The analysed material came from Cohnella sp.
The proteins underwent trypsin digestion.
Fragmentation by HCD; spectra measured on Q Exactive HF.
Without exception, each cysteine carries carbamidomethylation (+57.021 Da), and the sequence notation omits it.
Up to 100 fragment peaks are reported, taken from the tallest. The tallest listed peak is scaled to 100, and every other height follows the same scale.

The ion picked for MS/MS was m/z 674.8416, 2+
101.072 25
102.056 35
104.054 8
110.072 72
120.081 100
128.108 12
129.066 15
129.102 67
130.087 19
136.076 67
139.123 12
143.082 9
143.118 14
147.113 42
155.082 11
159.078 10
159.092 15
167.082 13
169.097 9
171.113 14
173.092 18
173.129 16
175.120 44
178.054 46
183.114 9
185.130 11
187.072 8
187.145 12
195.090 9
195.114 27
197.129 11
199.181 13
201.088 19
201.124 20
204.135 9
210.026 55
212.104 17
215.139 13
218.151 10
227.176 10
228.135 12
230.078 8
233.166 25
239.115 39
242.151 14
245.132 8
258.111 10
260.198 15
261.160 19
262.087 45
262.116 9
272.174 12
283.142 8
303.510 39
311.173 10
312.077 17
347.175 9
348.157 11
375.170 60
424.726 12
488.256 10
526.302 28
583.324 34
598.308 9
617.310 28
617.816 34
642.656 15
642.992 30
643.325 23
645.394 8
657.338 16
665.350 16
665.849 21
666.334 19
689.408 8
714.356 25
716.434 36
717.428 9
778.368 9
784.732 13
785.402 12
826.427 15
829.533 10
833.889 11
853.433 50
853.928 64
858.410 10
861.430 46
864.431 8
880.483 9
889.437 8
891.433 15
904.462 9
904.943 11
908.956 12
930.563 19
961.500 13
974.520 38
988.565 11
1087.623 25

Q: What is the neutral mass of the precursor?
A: 1347.669 Da. Working: subtract the proton mass 1.00728 from the m/z, then multiply by 2.

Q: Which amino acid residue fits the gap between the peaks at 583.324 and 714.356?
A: Measured gap 131.032 versus residue mass 131.040: a match to methionine (M).

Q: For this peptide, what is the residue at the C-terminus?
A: Lysine [K].

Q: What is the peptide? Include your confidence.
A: M(+15.99)NILFMGPPGAGK, 99%

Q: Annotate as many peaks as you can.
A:
mz,ion
104.054,Imm-M
120.081,Imm-F
129.102,y1-18
130.087,y1-17
147.113,y1
204.135,y2
262.087,b2
283.142,PGAG internal
311.173,b3-64
347.175,a3
375.170,b3
488.256,b4
526.302,y6
583.324,y7
617.310,b5-18
665.849,parent-18^2
666.334,parent-17^2
714.356,y8
861.430,y9
974.520,y10